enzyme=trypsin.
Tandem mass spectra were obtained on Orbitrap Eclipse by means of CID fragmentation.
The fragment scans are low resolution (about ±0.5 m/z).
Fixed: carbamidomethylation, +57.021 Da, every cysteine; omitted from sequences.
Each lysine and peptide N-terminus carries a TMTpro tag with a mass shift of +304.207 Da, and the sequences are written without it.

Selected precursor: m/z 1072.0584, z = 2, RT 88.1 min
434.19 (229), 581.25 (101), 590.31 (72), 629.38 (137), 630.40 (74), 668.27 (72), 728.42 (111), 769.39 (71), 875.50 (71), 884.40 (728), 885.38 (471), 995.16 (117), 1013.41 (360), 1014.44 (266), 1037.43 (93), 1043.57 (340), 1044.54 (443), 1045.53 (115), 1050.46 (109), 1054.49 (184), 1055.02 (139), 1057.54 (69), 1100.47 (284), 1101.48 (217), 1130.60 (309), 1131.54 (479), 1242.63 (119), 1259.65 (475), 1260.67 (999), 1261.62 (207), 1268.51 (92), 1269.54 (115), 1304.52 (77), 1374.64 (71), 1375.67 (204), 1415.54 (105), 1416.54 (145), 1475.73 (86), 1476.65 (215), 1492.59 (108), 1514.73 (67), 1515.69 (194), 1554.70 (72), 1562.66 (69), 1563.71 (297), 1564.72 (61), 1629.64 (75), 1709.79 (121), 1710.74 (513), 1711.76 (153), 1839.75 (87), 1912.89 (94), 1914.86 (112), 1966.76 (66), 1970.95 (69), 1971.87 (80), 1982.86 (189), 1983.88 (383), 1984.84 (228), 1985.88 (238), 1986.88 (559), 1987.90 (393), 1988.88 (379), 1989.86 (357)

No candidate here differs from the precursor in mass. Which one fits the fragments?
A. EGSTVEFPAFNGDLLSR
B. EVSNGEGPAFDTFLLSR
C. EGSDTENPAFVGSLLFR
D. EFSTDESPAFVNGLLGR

D
Matching b and y ions: 3 for A, 2 for B, 3 for C and 21 for D.

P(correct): 99%
Marked peaks:
* 434.19 = b1
* 581.25 = b2
* 629.38 = y6
* 668.27 = b3
* 728.42 = y7
* 769.39 = b4
* 875.50 = y8
* 884.40 = b5
* 885.38 = b5 13C
* 1013.41 = b6
* 1014.44 = b6 13C
* 1043.57 = y10
* 1100.47 = b7
* 1101.48 = b7 13C
* 1130.60 = y11
* 1242.63 = y12-17
* 1259.65 = y12
* 1268.51 = b9
* 1374.64 = y13
* 1415.54 = b10
* 1475.73 = y14
* 1514.73 = b11
* 1562.66 = y15
* 1709.79 = y16